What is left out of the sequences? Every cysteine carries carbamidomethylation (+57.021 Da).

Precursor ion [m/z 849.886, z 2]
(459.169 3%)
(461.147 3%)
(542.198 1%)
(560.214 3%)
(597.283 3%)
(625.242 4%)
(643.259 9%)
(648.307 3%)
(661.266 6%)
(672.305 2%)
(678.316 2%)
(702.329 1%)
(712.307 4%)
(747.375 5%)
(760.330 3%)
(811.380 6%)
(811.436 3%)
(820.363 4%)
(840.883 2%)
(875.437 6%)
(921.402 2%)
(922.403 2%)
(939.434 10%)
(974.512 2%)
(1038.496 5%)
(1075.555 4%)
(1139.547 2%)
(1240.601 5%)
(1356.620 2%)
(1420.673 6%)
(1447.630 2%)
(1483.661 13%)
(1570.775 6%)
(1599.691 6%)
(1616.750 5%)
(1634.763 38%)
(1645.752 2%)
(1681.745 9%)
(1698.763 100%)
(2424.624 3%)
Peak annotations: 597.283 y4, 712.307 y5 +D, 811.380 y6 +V, 939.434 y7 +Q, 1038.496 y8 +V, 1139.547 y9 +T, 1240.601 y10 +T, 678.316 y11++ +D, 1599.691 y13 +DE, 459.169 b4, 560.214 b5 +T, 661.266 b6 +T, 760.330 b7 +V, 648.307 y5-CH4SO, 747.375 y6-CH4SO, 875.437 y7-CH4SO, 922.403 y7-NH3, 1075.555 y9-CH4SO, 1420.673 y12-CH4SO, 542.198 b5-H2O, 643.259 b6-H2O, 840.883 prec-H2O++, 1698.763 prec, 461.147 int(DEDT)
Possible identities:
#1 VDEDTTVQVDM[Oxidation]M[Oxidation]KR [very strong]
Modified residues: oxidation on M11 and oxidation on M12
Formula: C67H115N19O28S2
Calculated monoisotopic mass: 1697.7600 Da
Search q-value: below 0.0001
Neutral mass: 1697.757 Da

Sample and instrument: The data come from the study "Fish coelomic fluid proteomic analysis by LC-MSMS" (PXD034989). Proteins were digested with trypsin. The experiment used timsTOF Pro as its mass spectrometer.